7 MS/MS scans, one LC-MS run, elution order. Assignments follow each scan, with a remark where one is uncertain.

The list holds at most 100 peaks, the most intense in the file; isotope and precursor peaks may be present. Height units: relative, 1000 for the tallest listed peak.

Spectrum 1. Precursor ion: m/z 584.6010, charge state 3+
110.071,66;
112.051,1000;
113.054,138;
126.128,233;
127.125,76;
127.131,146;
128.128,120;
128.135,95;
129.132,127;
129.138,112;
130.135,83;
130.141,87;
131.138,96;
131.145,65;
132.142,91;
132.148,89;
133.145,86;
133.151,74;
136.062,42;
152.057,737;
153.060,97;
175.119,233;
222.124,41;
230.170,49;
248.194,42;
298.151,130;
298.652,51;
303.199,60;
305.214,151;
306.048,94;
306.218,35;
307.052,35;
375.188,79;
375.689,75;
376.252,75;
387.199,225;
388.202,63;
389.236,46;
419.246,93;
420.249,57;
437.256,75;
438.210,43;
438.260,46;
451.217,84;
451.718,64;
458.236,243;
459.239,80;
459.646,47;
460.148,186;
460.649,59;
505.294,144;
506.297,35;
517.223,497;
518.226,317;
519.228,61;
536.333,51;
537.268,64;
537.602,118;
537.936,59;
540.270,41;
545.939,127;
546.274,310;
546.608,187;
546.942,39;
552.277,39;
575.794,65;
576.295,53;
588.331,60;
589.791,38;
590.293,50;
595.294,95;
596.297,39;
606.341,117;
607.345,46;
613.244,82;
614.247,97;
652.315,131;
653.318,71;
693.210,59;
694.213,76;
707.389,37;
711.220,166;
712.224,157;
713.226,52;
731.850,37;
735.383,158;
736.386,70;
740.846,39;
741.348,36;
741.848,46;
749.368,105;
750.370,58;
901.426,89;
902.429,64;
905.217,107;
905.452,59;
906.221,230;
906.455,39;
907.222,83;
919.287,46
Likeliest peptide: [TMTpro]-AETETS[Phospho]PGHAPDR (98%)
Modifications: a TMTpro tag on the N-terminus and phosphorylation on S6
Monoisotopic mass: 1750.7848 Da
Share of listed intensity explained: 39%
Bond coverage: 10 of 12
Order taken from the database: T5-S6, P11-D12
Assignments:
H immonium 110.071
reporter 126.128
reporter 127.125
reporter 127.131
reporter 128.128
reporter 128.135
reporter 129.132
reporter 129.138
reporter 130.135
reporter 130.141
reporter 131.138
reporter 131.145
reporter 132.142
reporter 132.148
reporter 133.145
reporter 133.151
y1 175.119
y5++ 298.151
y5++ M+1 298.652
whole tag 305.214
whole tag M+1 306.218
y7++ 375.188
y7++ M+1 375.689
b1 376.252
y3 387.199
y3 M+1 388.202
y4 458.236
y4 M+1 459.239
b2 505.294
b2 M+1 506.297
b3-H2O 588.331
y5 595.294
y5 M+1 596.297
b3 606.341
b3 M+1 607.345
y6 652.315
y6 M+1 653.318
a4 707.389
b4 735.383
b4 M+1 736.386
y7 749.368
y7 M+1 750.370
b6-H3PO4 905.452
b6-H3PO4 M+1 906.455

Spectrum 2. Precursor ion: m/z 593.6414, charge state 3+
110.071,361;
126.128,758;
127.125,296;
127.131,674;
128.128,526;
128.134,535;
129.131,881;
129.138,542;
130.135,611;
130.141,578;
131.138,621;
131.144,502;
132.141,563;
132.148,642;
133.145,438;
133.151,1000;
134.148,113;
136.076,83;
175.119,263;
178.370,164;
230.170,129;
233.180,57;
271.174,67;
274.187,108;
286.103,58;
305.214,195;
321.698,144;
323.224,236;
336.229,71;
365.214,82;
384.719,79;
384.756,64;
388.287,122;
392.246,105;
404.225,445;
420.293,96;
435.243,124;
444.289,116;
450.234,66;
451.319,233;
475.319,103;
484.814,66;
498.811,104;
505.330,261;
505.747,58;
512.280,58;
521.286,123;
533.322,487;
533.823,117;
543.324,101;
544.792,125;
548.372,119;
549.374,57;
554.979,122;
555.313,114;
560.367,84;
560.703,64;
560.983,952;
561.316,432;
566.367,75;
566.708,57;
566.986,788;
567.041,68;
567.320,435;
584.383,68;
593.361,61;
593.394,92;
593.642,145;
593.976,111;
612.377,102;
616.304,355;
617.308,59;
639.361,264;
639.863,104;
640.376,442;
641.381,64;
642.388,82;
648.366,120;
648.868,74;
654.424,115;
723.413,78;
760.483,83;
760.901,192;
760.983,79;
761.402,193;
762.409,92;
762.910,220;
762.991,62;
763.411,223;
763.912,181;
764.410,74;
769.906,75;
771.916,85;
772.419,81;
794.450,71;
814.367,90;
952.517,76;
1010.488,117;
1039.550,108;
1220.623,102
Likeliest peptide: [TMTpro]-RPLPVES[Phospho]PDTQR (99%)
Modifications: a TMTpro tag on the N-terminus and phosphorylation on S7
Monoisotopic mass: 1777.9049 Da
Share of listed intensity explained: 63%
Bond coverage: 6 of 11
Order taken from the database: R1-L3, V5-E6, P8-D9, T10-Q11
Assignments:
reporter 126.128
reporter 127.125
reporter 127.131
reporter 128.128
reporter 128.134
reporter 129.131
reporter 129.138
reporter 130.135
reporter 130.141
reporter 131.138
reporter 131.144
reporter 132.141
reporter 132.148
reporter 133.145
reporter 133.151
reporter 134.148
y1 175.119
b2-NH3++ 271.174
whole tag 305.214
b3++ 336.229
b4++ 384.756
y3 404.225
b6++ 498.811
y9-H3PO4++ 505.747
b7-H3PO4++ 533.322
b7-H3PO4++ M+1 533.823
precursor-H3PO4+++ 560.983
precursor-H3PO4+++ M+1 561.316
precursor+++ 593.642
precursor+++ M+1 593.976
y5 616.304
y5 M+1 617.308
b9-H3PO4++ 639.361
b9-H3PO4++ M+1 639.863
b3-NH3 654.424
y7-H3PO4 814.367
y9-H3PO4 1010.488
y11-H3PO4 1220.623

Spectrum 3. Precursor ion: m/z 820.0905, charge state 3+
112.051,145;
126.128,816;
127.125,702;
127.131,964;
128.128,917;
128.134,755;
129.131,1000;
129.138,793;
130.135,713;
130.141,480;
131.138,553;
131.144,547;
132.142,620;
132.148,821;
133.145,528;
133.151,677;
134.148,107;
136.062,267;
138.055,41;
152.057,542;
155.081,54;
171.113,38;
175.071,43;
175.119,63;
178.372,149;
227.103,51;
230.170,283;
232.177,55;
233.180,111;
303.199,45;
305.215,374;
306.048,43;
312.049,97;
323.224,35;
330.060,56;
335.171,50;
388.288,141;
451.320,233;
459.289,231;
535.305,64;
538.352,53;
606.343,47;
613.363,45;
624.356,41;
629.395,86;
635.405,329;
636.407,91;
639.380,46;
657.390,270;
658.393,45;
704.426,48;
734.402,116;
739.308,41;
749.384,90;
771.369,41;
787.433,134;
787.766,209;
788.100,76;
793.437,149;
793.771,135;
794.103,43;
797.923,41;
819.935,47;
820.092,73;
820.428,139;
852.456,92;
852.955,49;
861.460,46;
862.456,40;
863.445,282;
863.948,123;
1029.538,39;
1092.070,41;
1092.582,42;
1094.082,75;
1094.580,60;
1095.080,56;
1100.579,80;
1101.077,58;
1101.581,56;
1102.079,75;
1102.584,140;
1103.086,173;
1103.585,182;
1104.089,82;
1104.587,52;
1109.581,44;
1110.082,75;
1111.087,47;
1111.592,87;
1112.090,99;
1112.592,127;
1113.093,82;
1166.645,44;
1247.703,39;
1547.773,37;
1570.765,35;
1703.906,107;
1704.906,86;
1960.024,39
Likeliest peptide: [TMTpro]-PGPTPSGTNVGSSGRS[Phospho]PSK[TMTpro] (95%)
Modifications: a TMTpro tag on the N-terminus, phosphorylation on S16 and a TMTpro tag on K19
Monoisotopic mass: 2457.2510 Da
Share of listed intensity explained: 73%
Bond coverage: 5 of 18
Order taken from the database: P1-G2, P3-T4, P5-S16
Assignments:
reporter 126.128
reporter 127.125
reporter 127.131
reporter 128.128
reporter 128.134
reporter 129.131
reporter 129.138
reporter 130.135
reporter 130.141
reporter 131.138
reporter 131.144
reporter 132.142
reporter 132.148
reporter 133.145
reporter 133.151
reporter 134.148
whole tag 305.215
y1 451.320
b2 459.289
y2 538.352
y10-H3PO4++ 624.356
a4 629.395
y3 635.405
y3 M+1 636.407
b4-H2O 639.380
b4 657.390
b4 M+1 658.393
y4-H3PO4 704.426
precursor-H3PO4+++ 787.433
precursor-H3PO4+++ M+1 787.766
precursor-H3PO4+++ M+2 788.100
precursor+++ 820.092
precursor+++ M+1 820.428
y15-H3PO4++ 852.456
y15-H3PO4++ M+1 852.955
b16-H3PO4++ 863.445
b16-H3PO4++ M+1 863.948
y10-H3PO4 1247.703
y15-H3PO4 1703.906
y15-H3PO4 M+1 1704.906

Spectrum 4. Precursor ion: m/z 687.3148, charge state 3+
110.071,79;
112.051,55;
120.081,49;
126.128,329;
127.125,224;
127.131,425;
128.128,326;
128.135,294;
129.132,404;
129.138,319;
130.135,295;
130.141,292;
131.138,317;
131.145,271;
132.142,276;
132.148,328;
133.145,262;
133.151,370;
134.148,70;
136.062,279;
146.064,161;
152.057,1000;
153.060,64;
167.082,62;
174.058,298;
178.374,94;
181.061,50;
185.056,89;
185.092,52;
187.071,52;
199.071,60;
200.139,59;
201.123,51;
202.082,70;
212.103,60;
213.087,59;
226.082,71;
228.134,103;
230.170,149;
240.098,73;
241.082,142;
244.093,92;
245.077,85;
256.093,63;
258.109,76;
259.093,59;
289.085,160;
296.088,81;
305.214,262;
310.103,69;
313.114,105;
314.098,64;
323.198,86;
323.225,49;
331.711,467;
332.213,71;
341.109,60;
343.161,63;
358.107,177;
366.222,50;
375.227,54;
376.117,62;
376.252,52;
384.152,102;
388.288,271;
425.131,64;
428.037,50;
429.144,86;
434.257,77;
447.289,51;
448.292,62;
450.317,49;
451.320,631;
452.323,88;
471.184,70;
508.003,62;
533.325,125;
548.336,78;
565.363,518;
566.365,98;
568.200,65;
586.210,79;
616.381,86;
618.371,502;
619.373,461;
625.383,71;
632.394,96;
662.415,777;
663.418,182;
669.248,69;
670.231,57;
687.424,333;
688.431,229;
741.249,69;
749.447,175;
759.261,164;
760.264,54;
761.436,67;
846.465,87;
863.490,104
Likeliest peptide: [Acetyl]-MDSAS[Phospho]QDINLNSPNK[TMTpro] (80%); or [Acetyl]-MDS[Phospho]ASQDINLNSPNK[TMTpro] (20%)
Assignments, assuming the first:
reporter 126.128
reporter 127.125
reporter 127.131
reporter 128.128
reporter 128.135
reporter 129.132
reporter 129.138
reporter 130.135
reporter 130.141
reporter 131.138
reporter 131.145
reporter 132.142
reporter 132.148
reporter 133.145
reporter 133.151
reporter 134.148
a1 146.064
b1 174.058
b2 289.085
whole tag 305.214
y3-NH3++ 323.198
y3++ 331.711
y3++ M+1 332.213
int(DIN) 343.161
b3-H2O 358.107
y4-H2O++ 366.222
y4++ 375.227
b3 376.117
b4-H2O 429.144
y1 451.320
y1 M+1 452.323
y2-NH3 548.336
y2 565.363
y2 M+1 566.365
y3 662.415
y3 M+1 663.418
y4 749.447
b7-H3PO4 759.261
b7-H3PO4 M+1 760.264
y5-NH3 846.465
y5 863.490

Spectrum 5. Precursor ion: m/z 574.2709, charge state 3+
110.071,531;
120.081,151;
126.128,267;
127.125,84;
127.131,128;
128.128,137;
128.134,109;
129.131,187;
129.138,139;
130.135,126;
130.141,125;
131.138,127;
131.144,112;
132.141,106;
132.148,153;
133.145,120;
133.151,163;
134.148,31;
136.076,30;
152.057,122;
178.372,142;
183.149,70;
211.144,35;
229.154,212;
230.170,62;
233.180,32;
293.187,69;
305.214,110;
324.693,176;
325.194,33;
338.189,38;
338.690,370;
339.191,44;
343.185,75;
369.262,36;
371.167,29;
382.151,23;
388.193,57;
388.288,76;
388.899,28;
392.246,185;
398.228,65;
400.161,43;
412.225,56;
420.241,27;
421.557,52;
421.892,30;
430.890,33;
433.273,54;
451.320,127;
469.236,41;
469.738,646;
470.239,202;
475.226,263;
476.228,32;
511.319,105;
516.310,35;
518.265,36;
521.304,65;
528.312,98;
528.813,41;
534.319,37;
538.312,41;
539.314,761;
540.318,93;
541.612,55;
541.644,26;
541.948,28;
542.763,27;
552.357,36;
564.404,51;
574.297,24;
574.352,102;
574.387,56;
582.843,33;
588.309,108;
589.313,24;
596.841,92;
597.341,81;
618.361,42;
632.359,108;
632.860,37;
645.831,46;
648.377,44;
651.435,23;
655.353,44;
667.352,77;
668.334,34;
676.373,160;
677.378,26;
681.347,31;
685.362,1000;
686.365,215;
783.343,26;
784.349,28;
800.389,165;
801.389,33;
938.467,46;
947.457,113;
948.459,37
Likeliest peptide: [TMTpro]-SFHFDPLSS[Phospho]GSR (50%); or [TMTpro]-SFHFDPLSSGS[Phospho]R (40%); or [TMTpro]-SFHFDPLS[Phospho]SGSR (5%)
Assignments, assuming the first:
H immonium 110.071
F immonium 120.081
reporter 126.128
reporter 127.125
reporter 127.131
reporter 128.128
reporter 128.134
reporter 129.131
reporter 129.138
reporter 130.135
reporter 130.141
reporter 131.138
reporter 131.144
reporter 132.141
reporter 132.148
reporter 133.145
reporter 133.151
reporter 134.148
int(PL-CO) 183.149
int(PL) 211.144
whole tag 305.214
b3++ 338.690
b3++ M+1 339.191
y7-H3PO4++ 343.185
y4-H3PO4 388.193
b1 392.246
int(HFD) 400.161
b4++ 412.225
b5++ 469.738
b5++ M+1 470.239
y5-H3PO4 475.226
y5-H3PO4 M+1 476.228
a2 511.319
b6++ 518.265
b2-H2O 521.304
b2 539.314
b2 M+1 540.318
precursor-H3PO4+++ 541.612
precursor-H3PO4+++ M+1 541.948
y10-H3PO4++ 542.763
y6-H3PO4 588.309
y6-H3PO4 M+1 589.313
a3 648.377
b3 676.373
b3 M+1 677.378
b10-H3PO4++ 681.347
y7-H3PO4 685.362
y7-H3PO4 M+1 686.365
y7 783.343
y8-H3PO4 800.389
y8-H3PO4 M+1 801.389
b5 938.467
y9-H3PO4 947.457
y9-H3PO4 M+1 948.459

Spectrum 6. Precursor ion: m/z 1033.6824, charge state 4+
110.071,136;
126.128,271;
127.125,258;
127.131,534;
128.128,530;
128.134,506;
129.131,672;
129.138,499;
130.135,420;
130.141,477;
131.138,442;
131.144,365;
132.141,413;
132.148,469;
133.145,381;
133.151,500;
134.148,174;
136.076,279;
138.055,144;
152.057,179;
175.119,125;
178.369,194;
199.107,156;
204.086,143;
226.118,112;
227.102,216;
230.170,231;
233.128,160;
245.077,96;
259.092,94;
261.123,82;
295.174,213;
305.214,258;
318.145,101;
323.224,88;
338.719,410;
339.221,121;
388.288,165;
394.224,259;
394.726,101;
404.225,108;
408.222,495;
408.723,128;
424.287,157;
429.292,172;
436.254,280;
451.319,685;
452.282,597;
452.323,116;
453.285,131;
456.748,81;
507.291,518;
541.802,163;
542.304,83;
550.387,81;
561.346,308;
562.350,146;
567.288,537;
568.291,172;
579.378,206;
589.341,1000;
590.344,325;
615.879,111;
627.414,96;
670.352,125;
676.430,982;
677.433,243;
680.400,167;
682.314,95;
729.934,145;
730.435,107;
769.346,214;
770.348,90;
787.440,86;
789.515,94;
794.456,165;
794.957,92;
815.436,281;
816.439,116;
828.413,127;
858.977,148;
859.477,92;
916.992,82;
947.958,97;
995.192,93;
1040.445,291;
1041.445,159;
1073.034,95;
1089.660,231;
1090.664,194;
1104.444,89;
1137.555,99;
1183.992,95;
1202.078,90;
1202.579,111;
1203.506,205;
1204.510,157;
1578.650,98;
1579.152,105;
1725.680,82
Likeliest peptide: [TMTpro]-FHPEPYGLEDDQRS[Phospho]MGYDDLDYGM[Oxidation]MSDYGTAR (60%); or [TMTpro]-FHPEPYGLEDDQRSMGY[Phospho]DDLDYGM[Oxidation]MSDYGTAR (20%); or [TMTpro]-FHPEPY[Phospho]GLEDDQRSMGYDDLDYGM[Oxidation]MSDYGTAR (5%)
Assignments, assuming the first:
H immonium 110.071
reporter 126.128
reporter 127.125
reporter 127.131
reporter 128.128
reporter 128.134
reporter 129.131
reporter 129.138
reporter 130.135
reporter 130.141
reporter 131.138
reporter 131.144
reporter 132.141
reporter 132.148
reporter 133.145
reporter 133.151
reporter 134.148
Y immonium 136.076
y1 175.119
b2++ 295.174
whole tag 305.214
int(PYG) 318.145
y4 404.225
b4++ 408.222
b4++ M+1 408.723
a1 424.287
b1 452.282
b1 M+1 453.285
b5++ 456.748
a2 561.346
a2 M+1 562.350
y5 567.288
y5 M+1 568.291
b2 589.341
b2 M+1 590.344
y6 682.314
y7 769.346
y7 M+1 770.348
a4 787.440
b4 815.436
b4 M+1 816.439
y10-CH4SO 1040.445
y10-CH4SO M+1 1041.445
y10 1104.444
y11-CH4SO 1203.506
y11-CH4SO M+1 1204.510
y15 1725.680

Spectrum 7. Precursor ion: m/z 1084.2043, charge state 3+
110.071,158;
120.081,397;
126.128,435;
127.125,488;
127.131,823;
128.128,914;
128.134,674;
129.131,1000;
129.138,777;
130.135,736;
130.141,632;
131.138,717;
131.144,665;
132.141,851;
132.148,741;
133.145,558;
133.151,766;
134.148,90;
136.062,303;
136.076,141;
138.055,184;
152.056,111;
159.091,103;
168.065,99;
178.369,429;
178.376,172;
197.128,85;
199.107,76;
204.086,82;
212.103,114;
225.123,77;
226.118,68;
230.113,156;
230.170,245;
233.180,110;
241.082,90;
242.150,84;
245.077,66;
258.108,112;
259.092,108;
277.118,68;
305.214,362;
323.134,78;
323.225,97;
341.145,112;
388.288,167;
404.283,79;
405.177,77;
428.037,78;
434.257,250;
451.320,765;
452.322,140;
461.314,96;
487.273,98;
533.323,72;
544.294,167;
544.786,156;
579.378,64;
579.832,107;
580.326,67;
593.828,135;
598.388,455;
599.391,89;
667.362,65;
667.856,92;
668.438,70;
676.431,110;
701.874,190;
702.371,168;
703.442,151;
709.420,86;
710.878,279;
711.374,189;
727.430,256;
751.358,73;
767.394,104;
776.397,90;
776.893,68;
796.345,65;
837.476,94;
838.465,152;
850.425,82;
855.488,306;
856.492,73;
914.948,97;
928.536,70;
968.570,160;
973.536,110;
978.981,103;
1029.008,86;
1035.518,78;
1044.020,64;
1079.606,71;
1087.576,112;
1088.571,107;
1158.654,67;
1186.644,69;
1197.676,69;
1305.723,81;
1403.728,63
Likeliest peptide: [TMTpro]-RIEGGSS[Phospho]NVFSMFEQTQIQEFK[TMTpro] (75%); or [TMTpro]-RIEGGS[Phospho]SNVFSMFEQTQIQEFK[TMTpro] (20%)
Assignments, assuming the first:
F immonium 120.081
reporter 126.128
reporter 127.125
reporter 127.131
reporter 128.128
reporter 128.134
reporter 129.131
reporter 129.138
reporter 130.135
reporter 130.141
reporter 131.138
reporter 131.144
reporter 132.141
reporter 132.148
reporter 133.145
reporter 133.151
reporter 134.148
whole tag 305.214
int(FEQ) 405.177
y1 451.320
y1 M+1 452.322
b1 461.314
b7-H3PO4++ 487.273
b8-H3PO4++ 544.294
b9-H3PO4++ 593.828
y2 598.388
y2 M+1 599.391
b10-H3PO4++ 667.362
b3 703.442
y3-H2O 709.420
b11-H3PO4++ 710.878
b11-H3PO4++ M+1 711.374
y3 727.430
b11-NH3++ 751.358
b12-H3PO4++ 776.397
b12-H3PO4++ M+1 776.893
y4-H2O 837.476
y4-NH3 838.465
y4 855.488
y4 M+1 856.492
y5 968.570
b7-H3PO4 973.536
b16-H3PO4++ 1029.008
y6-NH3 1079.606
b8-H3PO4 1087.576
b8-H3PO4 M+1 1088.571
b9-H3PO4 1186.644
y7 1197.676

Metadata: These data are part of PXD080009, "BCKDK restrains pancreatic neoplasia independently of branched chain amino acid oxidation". Sample origin: Mus musculus. Mouse pancreas tissue from a KRAS G12D PanIN model was analysed to study the role of BCKDK and BCKDH complex loss in pancreatic neoplasia. Phosphopeptides were enriched and quantified with TMT 16-plex labelling. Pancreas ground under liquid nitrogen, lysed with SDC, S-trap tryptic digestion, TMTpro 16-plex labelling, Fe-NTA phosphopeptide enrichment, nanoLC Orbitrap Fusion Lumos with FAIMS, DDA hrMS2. Sample details: material: pancreas tissue; extract: phosphopeptide enrichment (Fe-NTA). Protease: trypsin. These are HCD spectra acquired on Orbitrap Fusion Lumos.